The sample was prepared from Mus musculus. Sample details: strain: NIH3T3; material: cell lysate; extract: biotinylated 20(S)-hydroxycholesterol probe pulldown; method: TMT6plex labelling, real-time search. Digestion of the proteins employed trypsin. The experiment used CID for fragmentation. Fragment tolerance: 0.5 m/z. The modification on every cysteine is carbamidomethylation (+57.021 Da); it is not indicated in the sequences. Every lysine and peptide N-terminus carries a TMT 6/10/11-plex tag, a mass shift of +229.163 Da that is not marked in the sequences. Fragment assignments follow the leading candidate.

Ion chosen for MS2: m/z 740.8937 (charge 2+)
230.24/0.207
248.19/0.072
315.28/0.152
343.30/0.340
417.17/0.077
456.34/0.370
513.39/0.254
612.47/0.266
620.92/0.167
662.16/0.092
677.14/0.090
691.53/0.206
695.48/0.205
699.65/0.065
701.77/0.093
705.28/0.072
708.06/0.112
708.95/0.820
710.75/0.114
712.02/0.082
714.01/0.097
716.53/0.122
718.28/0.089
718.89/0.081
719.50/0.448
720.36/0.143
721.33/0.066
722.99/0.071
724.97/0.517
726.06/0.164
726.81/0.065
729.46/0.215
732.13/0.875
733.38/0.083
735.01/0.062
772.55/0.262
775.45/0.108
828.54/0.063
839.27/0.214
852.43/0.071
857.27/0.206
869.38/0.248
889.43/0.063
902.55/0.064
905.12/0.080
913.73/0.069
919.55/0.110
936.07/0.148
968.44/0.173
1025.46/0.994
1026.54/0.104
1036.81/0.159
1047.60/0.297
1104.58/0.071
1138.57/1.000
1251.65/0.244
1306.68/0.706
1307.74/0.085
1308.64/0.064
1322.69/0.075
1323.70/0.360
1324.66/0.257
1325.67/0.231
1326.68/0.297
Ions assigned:
869.38,y(7)
968.44,y(8) +V
1025.46,y(9) +G
1138.57,y(10) +I
343.30,b(1) +L
456.34,b(2) +I
513.39,b(3) +G
612.47,b(4) +V
772.55,b(5) +C
919.55,b(6) +F
1047.60,b(7) +Q
1104.58,b(8) +G
1306.68,b(10) +SD
417.17,y(4)-NH3
852.43,y(7)-NH3
902.55,b(6)-NH3
315.28,a(1)
732.13,precursor-H2O 2+
1026.54,y(9) iso1
1307.74,b(10) iso1
Top candidate: LIGVCFQGSDR
Posterior probability: 99%
Mods: only the fixed ones | Molecular formula: C61[13C]4H106N17[15N]O19S | Bonds covered: 9 of 10 | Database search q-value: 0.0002 | Protein: Tyrosine-protein kinase receptor UFO (Axl, Q00993) | Residues: 594-604 | Organism: Mus musculus | Measured neutral mass: 1479.773 Da | Order not fixed by the main ion series: S9-D10